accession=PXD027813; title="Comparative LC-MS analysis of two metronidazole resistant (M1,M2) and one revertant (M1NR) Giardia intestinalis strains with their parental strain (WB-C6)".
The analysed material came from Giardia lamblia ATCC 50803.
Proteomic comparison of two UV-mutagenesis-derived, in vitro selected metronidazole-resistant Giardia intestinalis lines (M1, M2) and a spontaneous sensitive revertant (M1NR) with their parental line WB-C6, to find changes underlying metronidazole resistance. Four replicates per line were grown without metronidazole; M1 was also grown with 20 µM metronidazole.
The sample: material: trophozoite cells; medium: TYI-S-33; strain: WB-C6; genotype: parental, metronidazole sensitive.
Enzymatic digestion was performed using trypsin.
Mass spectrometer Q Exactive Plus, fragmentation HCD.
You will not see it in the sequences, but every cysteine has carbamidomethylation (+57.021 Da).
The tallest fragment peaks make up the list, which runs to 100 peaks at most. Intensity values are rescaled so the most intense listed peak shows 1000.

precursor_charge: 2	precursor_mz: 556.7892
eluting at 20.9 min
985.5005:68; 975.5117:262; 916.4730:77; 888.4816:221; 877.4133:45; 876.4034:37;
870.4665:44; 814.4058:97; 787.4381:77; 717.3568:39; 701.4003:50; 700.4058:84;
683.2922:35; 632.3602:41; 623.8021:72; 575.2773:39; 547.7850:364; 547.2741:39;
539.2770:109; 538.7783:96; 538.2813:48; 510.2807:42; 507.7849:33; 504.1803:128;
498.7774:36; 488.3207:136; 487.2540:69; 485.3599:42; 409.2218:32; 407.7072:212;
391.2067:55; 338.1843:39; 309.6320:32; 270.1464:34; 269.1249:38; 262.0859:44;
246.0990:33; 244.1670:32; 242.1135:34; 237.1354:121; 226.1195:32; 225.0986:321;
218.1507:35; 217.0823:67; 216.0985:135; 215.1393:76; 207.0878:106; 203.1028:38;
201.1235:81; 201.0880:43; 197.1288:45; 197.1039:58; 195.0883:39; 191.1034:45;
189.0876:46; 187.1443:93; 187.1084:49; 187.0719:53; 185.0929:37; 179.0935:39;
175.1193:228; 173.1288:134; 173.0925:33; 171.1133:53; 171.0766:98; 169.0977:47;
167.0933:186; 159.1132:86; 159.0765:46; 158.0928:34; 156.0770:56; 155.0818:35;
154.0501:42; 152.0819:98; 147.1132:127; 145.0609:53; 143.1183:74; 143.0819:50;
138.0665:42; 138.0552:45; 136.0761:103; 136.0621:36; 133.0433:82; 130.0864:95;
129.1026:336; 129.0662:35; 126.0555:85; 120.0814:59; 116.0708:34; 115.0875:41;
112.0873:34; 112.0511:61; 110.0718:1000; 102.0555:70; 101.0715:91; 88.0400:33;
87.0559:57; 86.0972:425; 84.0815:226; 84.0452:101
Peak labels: 86.0972 -> imm(L/I), 88.0400 -> imm(D), 110.0718 -> imm(H), 112.0873 -> imm(R-NH3), 158.0928 -> y1-NH3, 175.1193 -> y1, 197.1039 -> a2, 207.0878 -> b2-H2O, 225.0986 -> b2, 488.3207 -> y4, 547.7850 -> prec-H2O^2, 700.4058 -> y6, 787.4381 -> y7, 870.4665 -> y8-H2O, 888.4816 -> y8, 975.5117 -> y9
First choice: HSTSPDVLTR [99%]
Precursor mass error: +1.5 ppm
Matched intensity: 37%
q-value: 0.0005
Protein's organism: Giardia intestinalis
Measured neutral mass: 1111.564 Da